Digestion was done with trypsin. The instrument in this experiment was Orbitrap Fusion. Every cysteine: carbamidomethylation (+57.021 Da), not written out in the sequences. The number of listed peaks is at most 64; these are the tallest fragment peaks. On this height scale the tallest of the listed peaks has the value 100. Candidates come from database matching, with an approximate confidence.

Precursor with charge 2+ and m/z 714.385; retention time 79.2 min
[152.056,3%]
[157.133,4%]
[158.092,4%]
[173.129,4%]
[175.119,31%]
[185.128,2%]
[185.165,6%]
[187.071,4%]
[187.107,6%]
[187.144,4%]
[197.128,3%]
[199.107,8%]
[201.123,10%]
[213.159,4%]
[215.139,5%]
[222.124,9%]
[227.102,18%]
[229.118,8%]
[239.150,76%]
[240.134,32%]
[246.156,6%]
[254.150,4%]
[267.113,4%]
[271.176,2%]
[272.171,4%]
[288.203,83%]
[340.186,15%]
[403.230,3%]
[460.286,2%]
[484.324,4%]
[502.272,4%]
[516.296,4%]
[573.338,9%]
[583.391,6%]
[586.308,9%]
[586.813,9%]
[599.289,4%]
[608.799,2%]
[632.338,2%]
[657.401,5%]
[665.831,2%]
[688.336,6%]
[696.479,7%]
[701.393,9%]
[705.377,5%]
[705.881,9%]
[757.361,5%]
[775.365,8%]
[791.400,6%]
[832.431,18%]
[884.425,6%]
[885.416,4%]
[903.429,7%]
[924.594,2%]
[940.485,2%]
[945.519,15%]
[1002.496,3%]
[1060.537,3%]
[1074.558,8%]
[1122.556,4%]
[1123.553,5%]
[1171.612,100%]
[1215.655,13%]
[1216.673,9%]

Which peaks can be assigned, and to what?
  158.092 y1-NH3
  175.119 y1
  199.107 int PE-CO
  201.123 int LD-CO
  227.102 int PE
  229.118 int LD
  239.150 b2-H2O
  240.134 b2-NH3
  271.176 y2-NH3
  288.203 y2
  340.186 int PEL
  403.230 y3
  573.338 y5
  586.308 y10(2+)
  586.813 y10(2+) 13C
  599.289 int PELMQ
  701.393 y6
  705.377 p-H2O(2+)
  705.881 p-NH3(2+)
  832.431 y7
  945.519 y8
  1074.558 y9
  1122.556 b10-H2O
  1123.553 b10-NH3
  1171.612 y10

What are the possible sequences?
1. QKPELMQGLDIR, secure

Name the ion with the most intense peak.
The peak at m/z 1171.612 is the ion y10, which here means the last 10 residues (PELMQGLDIR), charge 1+.

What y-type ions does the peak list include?
y1, y2, y3, y5, y6, y7, y8, y9 and y10.